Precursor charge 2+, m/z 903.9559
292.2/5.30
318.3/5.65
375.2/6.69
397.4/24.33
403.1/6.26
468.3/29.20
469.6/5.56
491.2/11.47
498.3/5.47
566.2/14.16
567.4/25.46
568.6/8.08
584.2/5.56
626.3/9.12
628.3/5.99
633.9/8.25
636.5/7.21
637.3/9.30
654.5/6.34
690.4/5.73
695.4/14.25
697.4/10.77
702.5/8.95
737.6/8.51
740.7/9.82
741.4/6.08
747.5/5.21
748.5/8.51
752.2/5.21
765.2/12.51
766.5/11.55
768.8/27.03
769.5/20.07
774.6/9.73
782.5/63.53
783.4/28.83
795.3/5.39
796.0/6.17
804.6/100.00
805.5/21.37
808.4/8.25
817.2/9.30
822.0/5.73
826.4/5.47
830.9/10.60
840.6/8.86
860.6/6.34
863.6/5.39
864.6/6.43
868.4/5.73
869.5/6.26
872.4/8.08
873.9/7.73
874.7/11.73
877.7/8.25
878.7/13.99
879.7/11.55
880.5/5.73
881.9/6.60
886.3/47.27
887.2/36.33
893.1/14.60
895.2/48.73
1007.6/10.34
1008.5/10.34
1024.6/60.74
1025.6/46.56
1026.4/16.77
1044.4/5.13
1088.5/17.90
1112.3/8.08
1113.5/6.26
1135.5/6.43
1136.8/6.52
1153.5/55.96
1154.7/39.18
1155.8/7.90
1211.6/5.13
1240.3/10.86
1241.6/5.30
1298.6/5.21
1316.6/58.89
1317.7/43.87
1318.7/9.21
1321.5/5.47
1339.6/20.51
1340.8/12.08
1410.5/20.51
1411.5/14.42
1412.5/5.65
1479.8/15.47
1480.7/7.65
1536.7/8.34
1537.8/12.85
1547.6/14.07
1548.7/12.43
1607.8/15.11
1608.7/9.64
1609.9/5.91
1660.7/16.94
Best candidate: AQAGYYEIESQVAHLK
Probability correct: 0.99
Modifications: none
Precursor mass error: +1.3 ppm
Intensity explained: 59%
Stretches of unproven order: A1-Q2, I8-E9
Ion assignments: y14^2 (804.6); y7 (782.5); y9 (1024.6); y11 (1316.6); y10 (1153.5); prec-H2O^2 (895.2); y9 isotope (1025.6); y11 isotope (1317.7); y10 isotope (1154.7); y4 (468.3); y5 (567.4); y3 (397.4); b12 (1339.6); b13 (1410.5); b15 (1660.7); y12 (1479.8); y14 (1607.8); b13 isotope (1411.5); y6 (695.4); b14 (1547.6); b7-H2O (765.2); b14 isotope (1548.7); b5 (491.2); b15^2 (830.9); y9-NH3 or b9-H2O (1007.6); b9-NH3 (1008.5); y12^2 (740.7); b14^2 (774.6); y14 isotope (1608.7); b6-NH3 (637.3); a6 (626.3); y13 (1536.7); b10 (1112.3); y12 isotope (1480.7); y10-H2O (1135.5); b6 (654.5); b10 isotope (1113.5); b12-H2O (1321.5); y11-H2O (1298.6)

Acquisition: Organisms in this study: Bathymodiolus thermophilus and Bathymodiolus azoricus. Recorded for this sample: material: gill tissue. The proteins underwent trypsin digestion. Fragment tolerance: 0.5 m/z.